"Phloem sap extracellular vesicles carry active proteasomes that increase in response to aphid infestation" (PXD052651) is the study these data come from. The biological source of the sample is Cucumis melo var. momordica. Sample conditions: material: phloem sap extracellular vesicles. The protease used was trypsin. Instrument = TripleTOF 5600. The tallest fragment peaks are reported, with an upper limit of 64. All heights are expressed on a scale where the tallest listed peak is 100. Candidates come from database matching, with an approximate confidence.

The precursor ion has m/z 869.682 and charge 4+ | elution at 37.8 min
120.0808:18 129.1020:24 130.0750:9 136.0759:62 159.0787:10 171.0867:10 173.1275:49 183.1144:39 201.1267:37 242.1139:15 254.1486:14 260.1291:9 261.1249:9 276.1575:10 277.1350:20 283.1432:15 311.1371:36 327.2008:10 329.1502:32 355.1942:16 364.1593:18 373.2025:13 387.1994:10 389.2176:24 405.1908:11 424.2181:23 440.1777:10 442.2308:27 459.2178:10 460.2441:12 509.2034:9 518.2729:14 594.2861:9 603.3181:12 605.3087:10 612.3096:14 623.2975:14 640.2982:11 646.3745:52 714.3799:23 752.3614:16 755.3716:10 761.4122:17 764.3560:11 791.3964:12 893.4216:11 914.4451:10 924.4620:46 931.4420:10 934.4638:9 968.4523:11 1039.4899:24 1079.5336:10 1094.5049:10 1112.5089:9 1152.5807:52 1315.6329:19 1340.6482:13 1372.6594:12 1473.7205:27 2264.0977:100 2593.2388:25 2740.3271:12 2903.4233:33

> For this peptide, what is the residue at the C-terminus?
Lysine (K)

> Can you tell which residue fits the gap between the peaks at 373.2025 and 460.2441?
A gap of 87.0416 fits serine (S), residue mass 87.0320.

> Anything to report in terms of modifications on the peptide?
No modifications to list.

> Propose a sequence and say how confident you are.
ISATSIYFESLPYKVDSTTGYIDYDKLEEK [confident, 99%]

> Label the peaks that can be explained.
y19 2264.0977 | immonium Y 136.0759 | y5 646.3745 | y9 1152.5807 | a2 173.1275 | y7 924.4620 | b2-H2O 183.1144 | b2 201.1267 | internal YF 311.1371 | y24 2903.4233 | b5-H2O 442.2308 | y12 1473.7205 | y22 2593.2388 | y8 1039.4899 | internal PYK 389.2176 | y1-H2O 129.1020 | y10 1315.6329 | immonium F 120.0808 | y6 761.4122 | b4-H2O 355.1942 | internal YF-CO 283.1432 | b3-H2O 254.1486 | y4 518.2729 | b4 373.2025 | b5 460.2441 | y23 2740.3271 | y11 1372.6594 | y24³⁺ 968.4523 | y3 405.1908 | y19³⁺ 755.3716 | y2 276.1575 | internal YFE 440.1777 | internal PY 261.1249

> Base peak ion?
Identity of m/z 2264.0977: y19 - the last 19 residues (PYKVDSTTGYIDYDKLEEK), charge 1+.

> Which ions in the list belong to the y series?
y2, y3, y4, y5, y6, y7, y8, y9, y10, y11, y12, y19, y22, y23 and y24.

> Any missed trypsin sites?
Yes: after K14 and K26 (2 in all).

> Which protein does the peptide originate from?
Serine hydroxymethyltransferase (E5676_scaffold275G00690, A0A5A7SVK0), residues 147 to 176.